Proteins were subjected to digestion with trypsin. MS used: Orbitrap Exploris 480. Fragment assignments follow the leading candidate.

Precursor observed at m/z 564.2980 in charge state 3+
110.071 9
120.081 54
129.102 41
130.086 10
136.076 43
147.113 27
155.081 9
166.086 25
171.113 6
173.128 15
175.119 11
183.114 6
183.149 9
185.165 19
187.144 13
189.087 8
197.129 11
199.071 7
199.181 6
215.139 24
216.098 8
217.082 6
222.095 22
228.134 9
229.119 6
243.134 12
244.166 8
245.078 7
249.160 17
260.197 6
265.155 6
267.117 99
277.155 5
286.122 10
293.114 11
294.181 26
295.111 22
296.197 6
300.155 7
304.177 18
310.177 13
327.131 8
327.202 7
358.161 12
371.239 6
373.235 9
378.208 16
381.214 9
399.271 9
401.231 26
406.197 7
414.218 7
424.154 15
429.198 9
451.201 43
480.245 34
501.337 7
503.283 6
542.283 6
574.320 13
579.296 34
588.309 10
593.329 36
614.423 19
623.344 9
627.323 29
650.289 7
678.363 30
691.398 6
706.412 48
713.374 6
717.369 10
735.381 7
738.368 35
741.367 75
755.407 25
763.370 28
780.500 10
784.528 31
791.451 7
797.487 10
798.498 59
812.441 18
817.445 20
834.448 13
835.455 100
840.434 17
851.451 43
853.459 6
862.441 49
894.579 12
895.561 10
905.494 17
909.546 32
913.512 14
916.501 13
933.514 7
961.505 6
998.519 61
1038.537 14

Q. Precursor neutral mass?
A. Multiplying (m/z − 1.00728) by 3 gives a neutral mass of 1689.872 Da.

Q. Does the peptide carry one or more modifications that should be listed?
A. No, none.

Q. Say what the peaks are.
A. 147.113 (y1 +K); 310.177 (y2 +Y); 381.214 (y3 +A); 623.344 (y5 +EL); 738.368 (y6 +D); 851.451 (y7 +L); 304.177 (b2 +RF); 401.231 (b3 +P); 627.323 (b5 +PE); 741.367 (b6 +N); 840.434 (b7 +V); 129.102 (y1-H2O); 130.086 (y1-NH3); 588.309 (y10-H2O(2+)); 373.235 (a3); 713.374 (a6); 812.441 (a7); 327.202 (int NVL); 358.161 (int LDE); 429.198 (int DELA); 120.081 (F immonium); 136.076 (Y immonium)

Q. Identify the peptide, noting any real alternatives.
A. RFPPENVLDELAYK, 0.99

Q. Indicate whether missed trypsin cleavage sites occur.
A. 1: after R1.